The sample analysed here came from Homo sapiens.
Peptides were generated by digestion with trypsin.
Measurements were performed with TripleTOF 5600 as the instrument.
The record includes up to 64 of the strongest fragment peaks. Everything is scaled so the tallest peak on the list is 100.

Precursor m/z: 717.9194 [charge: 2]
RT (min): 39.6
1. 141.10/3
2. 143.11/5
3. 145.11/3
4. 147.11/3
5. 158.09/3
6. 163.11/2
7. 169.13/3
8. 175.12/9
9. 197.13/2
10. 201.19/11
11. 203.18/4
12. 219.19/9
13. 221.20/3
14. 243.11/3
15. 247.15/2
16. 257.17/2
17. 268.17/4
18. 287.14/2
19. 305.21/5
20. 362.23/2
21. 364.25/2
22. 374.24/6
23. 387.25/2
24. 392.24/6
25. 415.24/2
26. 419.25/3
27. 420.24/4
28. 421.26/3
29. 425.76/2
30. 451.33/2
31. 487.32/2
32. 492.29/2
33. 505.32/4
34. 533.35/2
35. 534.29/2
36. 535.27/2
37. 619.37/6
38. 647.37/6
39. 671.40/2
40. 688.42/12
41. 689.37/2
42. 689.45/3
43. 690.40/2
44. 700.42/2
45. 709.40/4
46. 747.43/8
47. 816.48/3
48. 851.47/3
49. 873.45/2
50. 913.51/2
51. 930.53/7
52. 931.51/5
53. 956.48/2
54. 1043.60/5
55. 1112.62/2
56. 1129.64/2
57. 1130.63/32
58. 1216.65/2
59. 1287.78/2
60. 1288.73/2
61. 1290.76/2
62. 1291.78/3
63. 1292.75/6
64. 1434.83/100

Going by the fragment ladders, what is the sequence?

The precursor m/z of 717.9194 at charge 2+ translates to a neutral mass of 1433.824 Da.

y ladder, read from the C-terminal end, beginning with water plus a proton (19.018):
y1 175.12: +156.10 = R
y3 421.26: +246.14 = perhaps F + V (order unknown)
y4 492.29: +71.03 = A
y6 688.42: +196.13 = perhaps P + V (order unknown)
y7 816.48: +128.06 = Q
y8 930.53: +114.05 = N
y9 1043.60: +113.07 = L/I
Step from the last y ion to MH+: 391.23 = S with the terminal +304.21

b series, read from the N-terminus, starting from a proton (1.007):
b1 392.24: +391.23 = S with the terminal +304.21
b2 505.32: +113.08 = L/I
b3 619.37: +114.05 = N
b4 747.43: +128.06 = Q

The steps fix [+304.2054]-SLNQ(196.13 Da)A(246.14 Da)R, where a mass stands for residues that they leave open. Leu and Ile weigh the same, so both are written L.

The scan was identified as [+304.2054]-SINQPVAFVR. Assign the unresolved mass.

196.13: PV, 196.121 by calculation
246.14: FV, 246.137 by calculation
Its calculated mass is 1433.830 Da, and the precursor gives 1433.824.

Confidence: 99%
Annotation:
  158.09 y1-NH3
  175.12 y1
  305.21 tag ion
  364.25 a1
  392.24 b1
  421.26 y3
  487.32 b2-H2O
  492.29 y4
  505.32 b2
  619.37 b3
  671.40 y6-NH3
  688.42 y6
  709.40 prec-NH3++
  747.43 b4
  816.48 y7
  930.53 y8
  1043.60 y9
  1434.83 prec